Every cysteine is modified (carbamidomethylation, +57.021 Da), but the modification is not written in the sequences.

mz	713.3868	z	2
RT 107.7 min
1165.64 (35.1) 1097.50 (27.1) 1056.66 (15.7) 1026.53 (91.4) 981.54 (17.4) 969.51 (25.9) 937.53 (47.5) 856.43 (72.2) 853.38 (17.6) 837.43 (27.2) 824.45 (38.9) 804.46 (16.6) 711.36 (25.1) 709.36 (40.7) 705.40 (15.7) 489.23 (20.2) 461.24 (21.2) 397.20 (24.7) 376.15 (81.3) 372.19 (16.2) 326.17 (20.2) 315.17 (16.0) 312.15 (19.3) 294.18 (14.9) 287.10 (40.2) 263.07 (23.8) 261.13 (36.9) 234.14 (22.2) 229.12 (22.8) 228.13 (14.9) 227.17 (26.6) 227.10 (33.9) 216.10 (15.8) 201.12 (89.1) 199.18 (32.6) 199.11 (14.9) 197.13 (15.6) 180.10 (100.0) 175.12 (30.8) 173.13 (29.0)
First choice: LM(+15.99)DIIINSLYSK (prob. 99%)
Modified residues: oxidation on M2
Chemical formula: C64H108N14O20S
Calculated mass: 1424.7585 Da
Precursor error: +0.4 ppm
Observed mass: 1424.759 Da
Stretches of unproven order: L1-M2, N7-L9, S11-K12
Peak identities:
b2-CH4SO: 197.13
y2: 234.14
b2: 261.13
b3-CH4SO: 312.15
internal-INS: 315.17
b3: 376.15
y3: 397.20
a4: 461.24
b4: 489.23
y6: 711.36
y7: 824.45
y8: 937.53
y10: 1165.64

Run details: Digestion: trypsin. The mass spectrometer was Q Exactive.